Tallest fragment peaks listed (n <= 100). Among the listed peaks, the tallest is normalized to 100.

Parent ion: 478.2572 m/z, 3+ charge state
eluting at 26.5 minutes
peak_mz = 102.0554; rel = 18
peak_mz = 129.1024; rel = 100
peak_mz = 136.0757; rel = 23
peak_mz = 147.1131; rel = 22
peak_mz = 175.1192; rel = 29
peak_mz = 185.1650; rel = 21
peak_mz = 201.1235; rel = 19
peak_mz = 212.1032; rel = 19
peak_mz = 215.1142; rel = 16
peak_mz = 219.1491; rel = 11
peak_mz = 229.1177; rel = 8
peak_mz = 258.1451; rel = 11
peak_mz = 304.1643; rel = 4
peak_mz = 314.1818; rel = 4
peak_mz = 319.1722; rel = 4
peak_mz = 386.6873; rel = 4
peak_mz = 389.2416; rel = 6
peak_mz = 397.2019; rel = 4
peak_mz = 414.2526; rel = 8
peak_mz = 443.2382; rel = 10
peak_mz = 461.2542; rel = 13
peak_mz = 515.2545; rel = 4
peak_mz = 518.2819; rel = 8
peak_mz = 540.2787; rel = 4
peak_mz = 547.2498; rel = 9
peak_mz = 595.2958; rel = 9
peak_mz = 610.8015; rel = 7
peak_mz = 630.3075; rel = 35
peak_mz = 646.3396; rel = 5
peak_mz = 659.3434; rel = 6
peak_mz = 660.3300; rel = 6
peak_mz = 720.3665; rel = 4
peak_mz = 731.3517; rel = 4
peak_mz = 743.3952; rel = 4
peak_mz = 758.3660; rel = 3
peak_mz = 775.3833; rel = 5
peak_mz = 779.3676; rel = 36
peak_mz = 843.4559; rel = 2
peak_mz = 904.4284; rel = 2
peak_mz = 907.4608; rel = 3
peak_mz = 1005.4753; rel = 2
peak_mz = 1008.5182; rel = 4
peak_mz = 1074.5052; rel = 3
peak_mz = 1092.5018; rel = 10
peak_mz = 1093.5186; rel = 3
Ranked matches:
  VLKSTEEQEIEK (confidence 0.99)
Mods: none
Chemical formula: C61H105N15O24
Precursor error: +2.8 ppm
Explained intensity: 42%
Bonds covered: 9 of 11
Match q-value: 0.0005
Protein match: Targeting protein for Xklp2 (Tpx2, A2APB8)
Order not fixed by the main ion series: V1-L2, I10-E11
Explained peaks: y1-H2O at 129.1024 | y1 at 147.1131 | a2 at 185.1650 | immonium E at 102.0554 | y2-H2O at 258.1451 | y9 at 1092.5018 | y4 at 518.2819 | y10²⁺ at 610.8015 | y3 at 389.2416 | y5 at 646.3396 | y6 at 775.3833 | y9-H2O at 1074.5052 | y8 at 1005.4753 | y7 at 904.4284

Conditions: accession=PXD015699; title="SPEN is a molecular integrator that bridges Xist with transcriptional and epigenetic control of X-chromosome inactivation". Sample source (organism): Mus musculus. Experimental condition: material: nuclear extract; extract: GFP-trap immunoprecipitate. Protein cleavage by trypsin. Note that the data were acquired on Q Exactive HF-X with HCD fragmentation.